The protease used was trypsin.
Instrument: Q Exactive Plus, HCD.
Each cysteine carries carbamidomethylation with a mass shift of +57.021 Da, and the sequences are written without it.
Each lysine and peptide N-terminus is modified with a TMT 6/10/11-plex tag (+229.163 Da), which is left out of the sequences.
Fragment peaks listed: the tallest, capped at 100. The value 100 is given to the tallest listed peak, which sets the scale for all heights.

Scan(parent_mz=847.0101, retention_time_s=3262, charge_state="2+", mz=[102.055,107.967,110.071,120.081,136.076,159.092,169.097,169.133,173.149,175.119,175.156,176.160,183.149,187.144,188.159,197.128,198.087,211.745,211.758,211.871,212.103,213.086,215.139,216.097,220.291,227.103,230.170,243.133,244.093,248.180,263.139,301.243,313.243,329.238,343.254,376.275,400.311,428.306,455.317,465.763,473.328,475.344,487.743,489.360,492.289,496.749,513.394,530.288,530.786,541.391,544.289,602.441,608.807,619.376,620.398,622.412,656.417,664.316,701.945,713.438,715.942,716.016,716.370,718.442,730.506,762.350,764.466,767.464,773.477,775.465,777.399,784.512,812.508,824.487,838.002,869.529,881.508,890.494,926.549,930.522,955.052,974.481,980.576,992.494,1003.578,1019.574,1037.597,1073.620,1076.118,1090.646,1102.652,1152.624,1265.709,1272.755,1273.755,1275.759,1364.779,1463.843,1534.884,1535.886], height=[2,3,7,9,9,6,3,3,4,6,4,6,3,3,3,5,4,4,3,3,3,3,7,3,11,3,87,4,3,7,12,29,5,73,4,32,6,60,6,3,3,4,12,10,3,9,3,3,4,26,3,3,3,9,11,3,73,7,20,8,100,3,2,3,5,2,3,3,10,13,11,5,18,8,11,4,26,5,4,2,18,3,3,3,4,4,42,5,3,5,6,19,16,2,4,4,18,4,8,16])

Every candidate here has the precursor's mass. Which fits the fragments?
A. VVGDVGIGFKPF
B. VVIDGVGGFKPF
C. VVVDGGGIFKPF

Selected: B, VVIDGVGGFKPF. b and y ions that find a matching peak: 13 for A, 21 for B and 11 for C.

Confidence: 0.99
Fragment matches: 120.081 is imm(F) | 230.170 is cleaved tag | 263.139 is y2 | 301.243 is a1 | 329.238 is b1 | 400.311 is a2 | 428.306 is b2 | 455.317 is int. KP | 513.394 is a3 | 541.391 is b3 | 619.376 is int. GGFK | 620.398 is y3 | 656.417 is b4 | 713.438 is b5 | 715.942 is b10++ | 764.466 is b11++ | 767.464 is y4 | 784.512 is a6 | 812.508 is b6 | 824.487 is y5 | 838.002 is precursor-H2O++ | 869.529 is b7 | 881.508 is y6 | 926.549 is b8 | 980.576 is y7 | 1037.597 is y8 | 1073.620 is b9 | 1152.624 is y9 | 1265.709 is y10 | 1364.779 is y11